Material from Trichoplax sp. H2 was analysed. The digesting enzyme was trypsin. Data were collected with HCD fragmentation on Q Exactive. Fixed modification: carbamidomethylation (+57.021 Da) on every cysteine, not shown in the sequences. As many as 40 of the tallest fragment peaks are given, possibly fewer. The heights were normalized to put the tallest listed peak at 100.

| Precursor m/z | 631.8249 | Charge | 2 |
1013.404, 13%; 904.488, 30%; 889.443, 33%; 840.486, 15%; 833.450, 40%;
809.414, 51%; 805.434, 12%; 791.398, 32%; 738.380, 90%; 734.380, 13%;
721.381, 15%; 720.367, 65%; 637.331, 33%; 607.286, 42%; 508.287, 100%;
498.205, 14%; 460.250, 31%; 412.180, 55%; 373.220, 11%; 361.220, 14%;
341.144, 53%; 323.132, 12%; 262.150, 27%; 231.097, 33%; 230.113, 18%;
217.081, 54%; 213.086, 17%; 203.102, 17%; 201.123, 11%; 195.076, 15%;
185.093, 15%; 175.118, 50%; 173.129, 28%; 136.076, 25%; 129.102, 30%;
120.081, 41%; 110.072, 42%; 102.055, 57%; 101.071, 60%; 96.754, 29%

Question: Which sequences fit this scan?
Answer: {"ETQALIM[Oxidation]SPTR": 0.99}

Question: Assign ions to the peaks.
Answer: 101.071 (imm Q) | 102.055 (a1+) | 175.118 (y1+) | 203.102 (a2+) | 213.086 (b2-H2O+) | 231.097 (b2+) | 341.144 (b3-H2O+) | 373.220 (y3+) | 412.180 (b4-H2O+) | 460.250 (y4+) | 607.286 (y5+) | 720.367 (y6+) | 833.450 (y7+) | 840.486 (y8-CH4SO+) | 904.488 (y8+)
Likely also present: VTHENSETDAATEFVSR [z=3] - 201.123 (b2+) | 262.150 (y2+) | 361.220 (y3+) | 508.287 (y4+) | 637.331 (y5+) | 738.380 (y6+) | 809.414 (y7+)